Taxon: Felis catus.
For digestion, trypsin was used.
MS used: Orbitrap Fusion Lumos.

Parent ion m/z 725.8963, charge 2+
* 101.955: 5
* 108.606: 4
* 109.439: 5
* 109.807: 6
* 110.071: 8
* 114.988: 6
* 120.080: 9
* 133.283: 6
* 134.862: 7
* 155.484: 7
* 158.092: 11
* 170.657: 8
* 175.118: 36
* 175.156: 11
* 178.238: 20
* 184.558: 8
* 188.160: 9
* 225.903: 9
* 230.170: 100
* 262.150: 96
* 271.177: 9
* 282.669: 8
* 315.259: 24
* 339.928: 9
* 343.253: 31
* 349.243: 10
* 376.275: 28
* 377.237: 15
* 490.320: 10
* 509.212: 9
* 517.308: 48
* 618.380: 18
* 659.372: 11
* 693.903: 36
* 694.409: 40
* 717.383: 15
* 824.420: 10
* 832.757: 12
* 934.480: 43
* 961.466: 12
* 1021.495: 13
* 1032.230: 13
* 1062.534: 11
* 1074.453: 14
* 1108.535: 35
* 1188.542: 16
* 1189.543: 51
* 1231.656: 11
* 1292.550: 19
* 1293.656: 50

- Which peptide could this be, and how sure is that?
  [+229.1629]-LFQSNDQTLR
Confidence: 99%
Runners-up: none found

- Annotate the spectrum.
  y1 at 175.118, y4 at 517.308, y8 at 961.466, y9 at 1108.535, b1 at 343.253, b2 at 490.320, b3 at 618.380, b6 at 934.480, b7 at 1062.534, y1-NH3 at 158.092, y2-NH3 at 271.177, a1 at 315.259, p-NH3++ at 717.383, immonium F at 120.080, tag ion at 230.170

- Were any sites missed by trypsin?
  None were missed.

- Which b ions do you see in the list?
  b1, b2, b3, b6 and b7.

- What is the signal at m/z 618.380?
  What appears at m/z 618.380 is b3, namely the first 3 residues (LFQ), charge 1+.

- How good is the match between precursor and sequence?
  The mass error is +0.1 ppm, as the calculated m/z is 725.8962.